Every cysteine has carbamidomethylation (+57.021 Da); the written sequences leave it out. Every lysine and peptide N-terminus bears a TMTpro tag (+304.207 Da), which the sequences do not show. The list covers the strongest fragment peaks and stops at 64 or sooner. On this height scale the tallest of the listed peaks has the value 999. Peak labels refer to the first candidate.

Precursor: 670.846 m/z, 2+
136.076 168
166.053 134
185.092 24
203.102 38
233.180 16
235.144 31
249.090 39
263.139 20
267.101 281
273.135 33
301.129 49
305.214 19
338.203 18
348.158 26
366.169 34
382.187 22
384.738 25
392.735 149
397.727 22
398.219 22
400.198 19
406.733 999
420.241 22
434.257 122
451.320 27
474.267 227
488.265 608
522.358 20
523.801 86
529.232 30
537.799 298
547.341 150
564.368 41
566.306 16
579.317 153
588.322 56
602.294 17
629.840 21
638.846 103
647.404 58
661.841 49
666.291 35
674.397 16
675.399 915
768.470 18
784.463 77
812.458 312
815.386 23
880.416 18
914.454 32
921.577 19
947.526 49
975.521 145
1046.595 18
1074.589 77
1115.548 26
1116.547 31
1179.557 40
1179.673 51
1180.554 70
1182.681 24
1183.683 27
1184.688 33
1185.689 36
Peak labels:
166.053,y1 +M(+15.99)
267.101,y2 +T
366.169,y3 +V
529.232,y4 +Y
666.291,y5 +H
434.257,b1 +E
547.341,b2 +L
675.399,b3 +Q
812.458,b4 +H
406.733,b4^2
975.521,b5 +Y
488.265,b5^2
1074.589,b6 +V
537.799,b6^2
588.322,b7^2 +T
203.102,y2-64
249.090,y2-18
348.158,y3-18
602.294,y5-64
397.727,b4-18^2
398.219,b4-17^2
579.317,b7-18^2
647.404,a3
784.463,a4
947.526,a5
1046.595,a6
638.846,parent-64^2
661.841,parent-18^2
235.144,int(YV-28)
263.139,int(YV)
273.135,int(HY-28)
301.129,int(HY)
400.198,int(HYV)
136.076,Imm-Y
305.214,cleaved tag
Proposed peptide: ELQHYVTM(+15.99), 99%
Mods: oxidation on M8
Chemical formula: C53[13C]7H94N12[15N]2O18S
Theoretical neutral mass: 1339.6767 Da
From protein: Serine/threonine-protein kinase mTOR (Mtor, Q9JLN9)
Cleavage: one end was not made by the enzyme

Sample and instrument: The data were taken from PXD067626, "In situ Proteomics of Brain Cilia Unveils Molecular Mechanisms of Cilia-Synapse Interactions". Biological source: Mus musculus. Experimental condition: extract: streptavidin-enriched biotinylated proteins; fraction: fraction 4. Cleaved with trypsin. Ions fragmented via HCD.